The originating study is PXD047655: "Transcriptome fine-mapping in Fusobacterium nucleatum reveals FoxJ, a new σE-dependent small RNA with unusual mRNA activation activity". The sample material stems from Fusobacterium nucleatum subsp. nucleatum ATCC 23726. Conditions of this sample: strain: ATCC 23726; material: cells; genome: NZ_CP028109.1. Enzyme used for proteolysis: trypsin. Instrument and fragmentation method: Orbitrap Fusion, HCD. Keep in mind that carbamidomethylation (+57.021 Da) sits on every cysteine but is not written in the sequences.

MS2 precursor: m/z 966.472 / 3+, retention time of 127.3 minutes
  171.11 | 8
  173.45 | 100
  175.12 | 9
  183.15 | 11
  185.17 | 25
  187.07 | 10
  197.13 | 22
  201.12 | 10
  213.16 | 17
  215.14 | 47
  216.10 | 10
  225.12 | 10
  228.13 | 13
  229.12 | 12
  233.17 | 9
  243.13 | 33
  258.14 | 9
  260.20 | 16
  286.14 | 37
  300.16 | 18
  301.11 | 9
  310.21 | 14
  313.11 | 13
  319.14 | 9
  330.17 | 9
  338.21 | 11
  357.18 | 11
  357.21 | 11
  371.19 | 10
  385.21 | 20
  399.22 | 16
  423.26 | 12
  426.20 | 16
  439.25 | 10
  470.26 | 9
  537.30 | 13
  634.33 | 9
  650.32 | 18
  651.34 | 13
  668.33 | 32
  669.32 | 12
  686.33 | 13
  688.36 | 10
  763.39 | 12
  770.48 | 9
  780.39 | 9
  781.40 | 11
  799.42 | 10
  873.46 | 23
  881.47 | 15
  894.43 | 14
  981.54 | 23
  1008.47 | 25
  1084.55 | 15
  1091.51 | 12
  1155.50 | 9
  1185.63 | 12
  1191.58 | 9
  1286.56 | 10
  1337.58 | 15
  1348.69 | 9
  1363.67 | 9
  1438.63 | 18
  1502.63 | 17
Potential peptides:
1. ELIDNTIVGEVVITDMM(ox)NNENNYLK (0.90)
2. ELIDNTIVGEVVITDM(ox)MNNENNYLK (0.10)
Modified residues: oxidation on M17 | Chemical formula: C123H201N31O45S2 | Calculated monoisotopic mass: 2896.3834 Da | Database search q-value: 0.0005 | Protein's organism: Fusobacterium nucleatum | Precursor neutral mass: 2896.394 Da | Order taken from the database: E1-L2, I3-T6, V8-E10, V11-I13, T14-D15, L24-K25
Peak annotations for the leading candidate:
  171.11 | 8 "?"
  173.45 | 100 "?"
  175.12 | 9 "?"
  183.15 | 11 "?"
  185.17 | 25 "?"
  187.07 | 10 "?"
  197.13 | 22 "?"
  201.12 | 10 "?"
  213.16 | 17 "?"
  215.14 | 47 "a2"
  216.10 | 10 "?"
  225.12 | 10 "b2-H2O"
  228.13 | 13 "?"
  229.12 | 12 "?"
  233.17 | 9 "?"
  243.13 | 33 "b2"
  258.14 | 9 "?"
  260.20 | 16 "y2"
  286.14 | 37 "int VGE"
  300.16 | 18 "?"
  301.11 | 9 "?"
  310.21 | 14 "?"
  313.11 | 13 "?"
  319.14 | 9 "?"
  330.17 | 9 "int ITD"
  338.21 | 11 "b3-H2O"
  357.18 | 11 "?"
  357.21 | 11 "?"
  371.19 | 10 "?"
  385.21 | 20 "int VGEV"
  399.22 | 16 "int IVGE"
  423.26 | 12 "y3"
  426.20 | 16 "?"
  439.25 | 10 "?"
  470.26 | 9 "?"
  537.30 | 13 "y4"
  634.33 | 9 "?"
  650.32 | 18 "?"
  651.34 | 13 "y5"
  668.33 | 32 "b6-H2O"
  669.32 | 12 "b6-NH3"
  686.33 | 13 "b6"
  688.36 | 10 "?"
  763.39 | 12 "?"
  770.48 | 9 "?"
  780.39 | 9 "y6"
  781.40 | 11 "b7-H2O"
  799.42 | 10 "b7"
  873.46 | 23 "?"
  881.47 | 15 "b8-NH3"
  894.43 | 14 "y7"
  981.54 | 23 "?"
  1008.47 | 25 "y8"
  1084.55 | 15 "b10"
  1091.51 | 12 "y9-CH4SO"
  1155.50 | 9 "y9"
  1185.63 | 12 "?"
  1191.58 | 9 "?"
  1286.56 | 10 "y10"
  1337.58 | 15 "y11-CH4SO"
  1348.69 | 9 "?"
  1363.67 | 9 "?"
  1438.63 | 18 "y12-CH4SO"
  1502.63 | 17 "y12"